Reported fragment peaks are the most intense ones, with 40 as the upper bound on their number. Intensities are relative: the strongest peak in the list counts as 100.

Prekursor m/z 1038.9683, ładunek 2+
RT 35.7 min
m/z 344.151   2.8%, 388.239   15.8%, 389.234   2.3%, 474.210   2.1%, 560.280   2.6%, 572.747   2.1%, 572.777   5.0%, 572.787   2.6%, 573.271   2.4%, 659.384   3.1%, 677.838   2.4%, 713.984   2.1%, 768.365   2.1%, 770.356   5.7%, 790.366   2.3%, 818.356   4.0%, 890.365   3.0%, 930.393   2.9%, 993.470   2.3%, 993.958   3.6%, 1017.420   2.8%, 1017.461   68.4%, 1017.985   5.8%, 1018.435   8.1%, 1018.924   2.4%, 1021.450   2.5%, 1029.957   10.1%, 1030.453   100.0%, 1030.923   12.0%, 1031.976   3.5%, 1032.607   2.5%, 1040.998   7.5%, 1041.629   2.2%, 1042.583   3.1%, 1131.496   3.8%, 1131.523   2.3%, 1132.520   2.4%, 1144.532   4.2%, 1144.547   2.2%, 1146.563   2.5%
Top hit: [Carbamyl]-GVSGSC[Carbamidomethyl]NIDVVC[Carbamidomethyl]PEGDGRR
Posterior probability: 40%
Lower-ranked matches: none
Measured neutral mass: 2075.922 Da
Ion assignments: b(4) = 344.151, y(3) = 388.239, y(5) = 560.280, y(10)^2 = 572.777, y(12)-18^2 = 677.838, y(7)-18 = 768.365, b(8) = 818.356, y(17)-18^2 = 930.393, precursor-18^2 = 1029.957, precursor-17^2 = 1030.453, b(11) = 1131.523, b(11) 13C = 1132.520, y(10) = 1144.547

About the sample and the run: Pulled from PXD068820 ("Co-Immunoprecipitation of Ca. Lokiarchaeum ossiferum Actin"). The sample originates from Candidatus Lokiarchaeum ossiferum. Conditions of this sample: material: formaldehyde-crosslinked cell lysate; treatment: anti-Lokiactin antibody pull-down; extract: immunoprecipitation, on-bead digest. Digest: trypsin. Instrument | timsTOF HT.